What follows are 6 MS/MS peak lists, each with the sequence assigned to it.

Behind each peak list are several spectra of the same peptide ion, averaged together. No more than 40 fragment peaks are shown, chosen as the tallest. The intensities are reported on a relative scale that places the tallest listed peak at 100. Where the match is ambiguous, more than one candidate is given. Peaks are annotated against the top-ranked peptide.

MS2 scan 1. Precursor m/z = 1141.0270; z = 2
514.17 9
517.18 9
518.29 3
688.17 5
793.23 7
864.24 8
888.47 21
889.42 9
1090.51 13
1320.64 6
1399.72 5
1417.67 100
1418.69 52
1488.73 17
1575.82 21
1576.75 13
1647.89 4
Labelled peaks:
- 517.18: y4
- 518.29: y4 isotope
- 688.17: b7-H2O
- 793.23: b8
- 864.24: b9
- 888.47: y7
- 889.42: y7 isotope
- 1090.51: y9
- 1320.64: y11
- 1399.72: y12-H2O
- 1417.67: y12
- 1418.69: y12 isotope
- 1488.73: y13
- 1575.82: y14
- 1576.75: y14 isotope
Interpretation: GDFADEASAPTESDIEETLKR 90%
Matched intensity: 95%

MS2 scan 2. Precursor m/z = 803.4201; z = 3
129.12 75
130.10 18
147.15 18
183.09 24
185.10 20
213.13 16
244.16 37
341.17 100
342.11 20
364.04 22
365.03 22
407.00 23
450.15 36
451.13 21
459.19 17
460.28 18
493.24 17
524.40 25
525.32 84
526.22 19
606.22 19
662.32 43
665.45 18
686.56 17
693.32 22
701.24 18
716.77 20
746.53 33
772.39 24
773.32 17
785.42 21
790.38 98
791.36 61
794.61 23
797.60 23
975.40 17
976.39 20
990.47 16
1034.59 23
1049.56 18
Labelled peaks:
- 129.12: y1-H2O
- 147.15: y1
- 244.16: y2
- 341.17: y3
- 459.19: b4
- 524.40: b10 2+
- 606.22: b5
- 693.32: y7
- 701.24: b14-H2O 2+
- 716.77: y15 2+
- 772.39: y8-H2O
- 790.38: y8
- 791.36: y8 isotope
- 797.60: p-H2O 3+
- 975.40: y20 2+
- 976.39: b9
- 990.47: b20-NH3 2+ or b20-H2O 2+
- 1034.59: b21 2+
Interpretation: KSQDFAAEVAAQ[Deamidated]TAAKPPPSAPPK 90%
Matched intensity: 53%

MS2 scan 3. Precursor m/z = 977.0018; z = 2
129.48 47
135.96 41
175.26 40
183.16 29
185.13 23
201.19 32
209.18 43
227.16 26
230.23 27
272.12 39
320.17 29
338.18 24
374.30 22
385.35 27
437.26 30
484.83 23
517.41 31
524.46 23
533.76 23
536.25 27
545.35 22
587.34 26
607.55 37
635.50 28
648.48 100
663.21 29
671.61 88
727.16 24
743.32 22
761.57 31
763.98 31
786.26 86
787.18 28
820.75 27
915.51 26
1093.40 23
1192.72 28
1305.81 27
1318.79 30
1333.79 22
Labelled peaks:
- 209.18: b2
- 320.17: b3-H2O
- 338.18: b3
- 437.26: b4
- 607.55: a6
- 635.50: b6
- 648.48: y5
- 761.57: y6
- 1192.72: b11
- 1305.81: b12
- 1318.79: y11
Interpretation: HAEVVVDDEVVLPEFQK 99%
Matched intensity: 30%

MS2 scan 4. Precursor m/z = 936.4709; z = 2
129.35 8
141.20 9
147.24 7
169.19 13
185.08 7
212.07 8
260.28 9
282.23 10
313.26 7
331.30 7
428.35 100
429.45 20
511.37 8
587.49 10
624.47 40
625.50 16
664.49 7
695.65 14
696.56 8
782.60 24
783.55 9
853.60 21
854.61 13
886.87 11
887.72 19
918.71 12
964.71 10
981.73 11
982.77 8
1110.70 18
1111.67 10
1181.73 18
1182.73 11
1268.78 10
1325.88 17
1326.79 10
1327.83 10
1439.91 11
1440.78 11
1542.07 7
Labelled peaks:
- 129.35: y1-H2O
- 141.20: b2-H2O
- 147.24: y1
- 212.07: b3-H2O
- 260.28: y2
- 428.35: y4
- 429.45: y4 isotope
- 624.47: y6
- 625.50: y6 isotope
- 695.65: y7
- 696.56: y7 isotope
- 782.60: y8
- 783.55: y8 isotope
- 853.60: y9
- 854.61: y9 isotope
- 964.71: y10-NH3
- 981.73: y10
- 982.77: y10 isotope
- 1110.70: y11
- 1111.67: y11 isotope
- 1181.73: y12
- 1182.73: y12 isotope
- 1268.78: y13
- 1325.88: y14
- 1326.79: y14 isotope
- 1440.78: y15
Interpretation: GTATTN[Deamidated]GSAEQASAPVPALK 99%
Matched intensity: 76%

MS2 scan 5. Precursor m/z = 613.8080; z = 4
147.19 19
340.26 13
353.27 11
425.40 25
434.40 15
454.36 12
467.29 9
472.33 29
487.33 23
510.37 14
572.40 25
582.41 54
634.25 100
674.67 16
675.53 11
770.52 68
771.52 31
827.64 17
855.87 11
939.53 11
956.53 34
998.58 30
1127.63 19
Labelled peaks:
- 147.19: y1
- 340.26: b6-H2O 2+
- 434.40: b8-H2O 2+
- 454.36: y4-H2O
- 472.33: y4
- 487.33: b4
- 572.40: a5
- 582.41: y5-H2O or b5-H2O
- 770.52: y7
- 771.52: y7 isotope
- 939.53: b9-NH3
- 956.53: b9
- 998.58: y9
Interpretation: FHDSLPSTAIEQGADLAVQSTHK 90%
Matched intensity: 61%

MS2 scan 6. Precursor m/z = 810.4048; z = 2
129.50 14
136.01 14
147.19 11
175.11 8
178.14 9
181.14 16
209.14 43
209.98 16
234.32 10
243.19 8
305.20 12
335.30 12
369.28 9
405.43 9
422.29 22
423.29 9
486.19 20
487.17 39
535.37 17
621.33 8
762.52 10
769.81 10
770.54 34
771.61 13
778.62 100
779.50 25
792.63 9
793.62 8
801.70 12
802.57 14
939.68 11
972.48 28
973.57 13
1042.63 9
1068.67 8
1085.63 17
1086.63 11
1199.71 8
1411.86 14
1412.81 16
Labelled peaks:
- 136.01: imm. Y
- 147.19: y1
- 181.14: a2
- 209.14: b2
- 234.32: y2
- 305.20: b3-H2O
- 335.30: y3
- 405.43: b8 2+
- 422.29: y4
- 487.17: b9 2+
- 535.37: y5
- 801.70: p-H2O 2+
- 939.68: y9
- 972.48: b9
- 973.57: b9 isotope
- 1068.67: y10
- 1085.63: b10
- 1086.63: b10 isotope
- 1411.86: y13
- 1412.81: y13 isotope
Interpretation: HANQTEGAYIISTSK 99%
Matched intensity: 49%

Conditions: The sample was sourced from Zea mays. Peptide fragmentation: HCD. Fragments were measured at unit resolution, so match them within 0.5 m/z.